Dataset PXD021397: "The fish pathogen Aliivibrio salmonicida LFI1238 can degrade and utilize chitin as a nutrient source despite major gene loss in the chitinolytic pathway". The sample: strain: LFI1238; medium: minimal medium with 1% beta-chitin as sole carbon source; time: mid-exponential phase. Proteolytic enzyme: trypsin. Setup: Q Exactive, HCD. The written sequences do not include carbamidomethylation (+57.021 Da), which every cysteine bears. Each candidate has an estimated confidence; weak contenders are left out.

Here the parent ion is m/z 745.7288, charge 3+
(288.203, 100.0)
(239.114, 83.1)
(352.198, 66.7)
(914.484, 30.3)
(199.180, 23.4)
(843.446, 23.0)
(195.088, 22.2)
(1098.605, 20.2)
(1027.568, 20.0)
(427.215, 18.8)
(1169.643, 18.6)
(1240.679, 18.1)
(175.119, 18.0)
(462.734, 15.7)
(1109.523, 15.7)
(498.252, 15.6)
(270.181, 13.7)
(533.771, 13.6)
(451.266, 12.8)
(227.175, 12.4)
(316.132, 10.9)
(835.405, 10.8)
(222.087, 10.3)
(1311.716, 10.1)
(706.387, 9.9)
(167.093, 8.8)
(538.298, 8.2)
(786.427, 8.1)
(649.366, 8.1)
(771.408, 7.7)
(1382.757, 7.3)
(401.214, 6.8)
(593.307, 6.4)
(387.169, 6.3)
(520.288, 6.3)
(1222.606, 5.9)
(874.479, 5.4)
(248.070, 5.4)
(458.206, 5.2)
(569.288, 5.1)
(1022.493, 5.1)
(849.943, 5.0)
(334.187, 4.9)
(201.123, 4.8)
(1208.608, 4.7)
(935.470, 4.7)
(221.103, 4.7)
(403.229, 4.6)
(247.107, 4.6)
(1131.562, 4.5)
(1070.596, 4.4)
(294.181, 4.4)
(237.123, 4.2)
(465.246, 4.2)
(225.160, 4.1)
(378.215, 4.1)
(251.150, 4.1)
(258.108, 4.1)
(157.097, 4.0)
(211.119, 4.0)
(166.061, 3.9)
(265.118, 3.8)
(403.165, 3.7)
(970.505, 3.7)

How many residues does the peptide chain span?
A total of 22 residues.

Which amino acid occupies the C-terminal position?
Arginine, written R.

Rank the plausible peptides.
THLVSPAM[Oxidation]AAAAAIAGHFVDIR
P(correct): 99%

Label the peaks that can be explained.
mz,ion
175.119,y1
288.203,y2
403.229,y3
649.366,y5
786.427,y6
843.446,y7
914.484,y8
1027.568,y9
1098.605,y10
1169.643,y11
1240.679,y12
1311.716,y13
1382.757,y14
239.114,b2
352.198,b3
451.266,b4
538.298,b5
706.387,b7
427.215,b8^2
462.734,b9^2
498.252,b10^2
533.771,b11^2
569.288,b12^2
1208.608,b13
221.103,b2-H2O
334.187,b3-H2O
520.288,b5-H2O
835.405,b8-H2O
211.119,a2
167.093,int GH-CO
195.088,int GH
251.150,int HL
316.132,int PAM[Oxidation]
387.169,int PAM[Oxidation]A
403.165,int SPAM[Oxidation]
458.206,int PAM[Oxidation]AA

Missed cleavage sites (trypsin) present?
Missed cleavages: none.